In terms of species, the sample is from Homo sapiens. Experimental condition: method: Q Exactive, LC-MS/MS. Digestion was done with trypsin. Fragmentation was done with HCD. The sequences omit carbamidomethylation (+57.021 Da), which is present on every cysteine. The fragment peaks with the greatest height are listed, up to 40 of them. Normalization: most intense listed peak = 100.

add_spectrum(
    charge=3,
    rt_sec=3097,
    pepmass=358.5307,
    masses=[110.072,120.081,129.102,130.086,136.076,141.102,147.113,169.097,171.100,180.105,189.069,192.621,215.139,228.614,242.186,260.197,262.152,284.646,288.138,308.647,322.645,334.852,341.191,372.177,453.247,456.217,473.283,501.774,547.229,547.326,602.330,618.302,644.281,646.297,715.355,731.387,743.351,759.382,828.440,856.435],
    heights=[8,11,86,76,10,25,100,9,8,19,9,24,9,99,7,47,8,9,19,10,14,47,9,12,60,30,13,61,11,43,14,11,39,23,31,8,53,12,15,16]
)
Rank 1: APSRN[+0.9840]GMVLK (almost certain, 99%)
Precursor mass error: +0.3 ppm
Bonds covered: 5 of 9
Species: Homo sapiens
Stretches of unproven order: S3-N5, G6-V8
Ion assignments: 147.11 (y_1) | 260.20 (y_2) | 547.33 (y_5) | 453.25 (y_8++) | 501.77 (y_9++) | 334.85 (y_9+++) | 169.10 (b_2) | 129.10 (y_1-H2O) | 130.09 (y_1-NH3) | 242.19 (y_2-H2O) | 473.28 (y_4-NH3) | 141.10 (a_2) | 288.14 (GMV internal) | 341.19 (PSR internal) | 456.22 (PSRN[+0.9840] internal) | 644.28 (PSRN[+0.9840]GM internal)